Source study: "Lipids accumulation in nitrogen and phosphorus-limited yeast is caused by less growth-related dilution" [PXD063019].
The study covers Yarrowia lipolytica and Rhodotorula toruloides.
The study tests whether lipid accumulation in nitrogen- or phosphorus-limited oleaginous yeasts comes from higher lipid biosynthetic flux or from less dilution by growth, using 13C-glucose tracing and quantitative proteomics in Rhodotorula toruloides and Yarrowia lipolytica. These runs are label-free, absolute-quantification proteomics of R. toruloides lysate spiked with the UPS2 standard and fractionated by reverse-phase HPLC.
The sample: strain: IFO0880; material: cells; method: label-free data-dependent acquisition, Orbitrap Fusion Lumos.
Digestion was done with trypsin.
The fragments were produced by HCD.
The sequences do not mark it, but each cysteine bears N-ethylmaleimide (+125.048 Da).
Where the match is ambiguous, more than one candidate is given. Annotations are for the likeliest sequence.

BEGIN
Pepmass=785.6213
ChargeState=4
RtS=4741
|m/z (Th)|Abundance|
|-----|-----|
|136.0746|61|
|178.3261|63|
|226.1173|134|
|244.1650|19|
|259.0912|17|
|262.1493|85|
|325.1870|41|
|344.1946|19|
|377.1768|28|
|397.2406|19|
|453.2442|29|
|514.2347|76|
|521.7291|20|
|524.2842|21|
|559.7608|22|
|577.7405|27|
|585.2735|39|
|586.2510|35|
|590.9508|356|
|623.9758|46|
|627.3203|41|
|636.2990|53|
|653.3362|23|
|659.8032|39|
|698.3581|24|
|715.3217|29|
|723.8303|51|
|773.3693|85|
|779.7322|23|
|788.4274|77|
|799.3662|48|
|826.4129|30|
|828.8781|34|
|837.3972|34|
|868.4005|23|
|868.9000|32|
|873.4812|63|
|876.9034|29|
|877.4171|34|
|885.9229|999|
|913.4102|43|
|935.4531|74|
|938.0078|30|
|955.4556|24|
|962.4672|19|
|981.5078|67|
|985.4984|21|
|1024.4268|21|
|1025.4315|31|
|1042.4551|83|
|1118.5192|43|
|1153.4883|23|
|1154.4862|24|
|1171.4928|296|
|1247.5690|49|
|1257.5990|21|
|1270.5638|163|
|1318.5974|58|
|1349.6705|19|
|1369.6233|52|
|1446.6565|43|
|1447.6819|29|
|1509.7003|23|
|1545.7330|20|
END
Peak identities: 136.0746 = immonium Y; 226.1173 = internal-PQ; 259.0912 = internal-EE; 262.1493 = y2; 325.1870 = internal-VPQ; 344.1946 = b3; 377.1768 = y3; 453.2442 = internal-PQVQ; 514.2347 = y4; 524.2842 = internal-PQVQA; 559.7608 = y9++; 590.9508 = y15+++; 623.9758 = y16+++; 627.3203 = y5; 636.2990 = b5; 659.8032 = y11++; 698.3581 = y6; 715.3217 = y12-NH3++; 723.8303 = y12++; 773.3693 = y13++; 799.3662 = b6; 826.4129 = y7; 828.8781 = y14-NH3++; 837.3972 = y14++; 876.9034 = y15-H2O++; 877.4171 = y15-NH3++; 885.9229 = y15++; 913.4102 = b7; 935.4531 = y16++; 955.4556 = y8; 1024.4268 = b8-H2O; 1025.4315 = b8-NH3; 1042.4551 = b8; 1118.5192 = y9; 1153.4883 = b9-H2O; 1154.4862 = b9-H2O isotope; 1171.4928 = b9; 1247.5690 = y10; 1270.5638 = b10; 1318.5974 = y11; 1369.6233 = b11; 1446.6565 = y12; 1545.7330 = y13
Sequence: FPVYEYNEEVVPQVQAEYEQAIHDSR (0.98)
Mods: none; Formula: C141H203N35O47; Theoretical neutral mass: 3138.4571 Da; Mass error: -0.3 ppm; Measured neutral mass: 3138.456 Da; Order not shown by the fragments: F1-V3, Y4-E5, S25-R26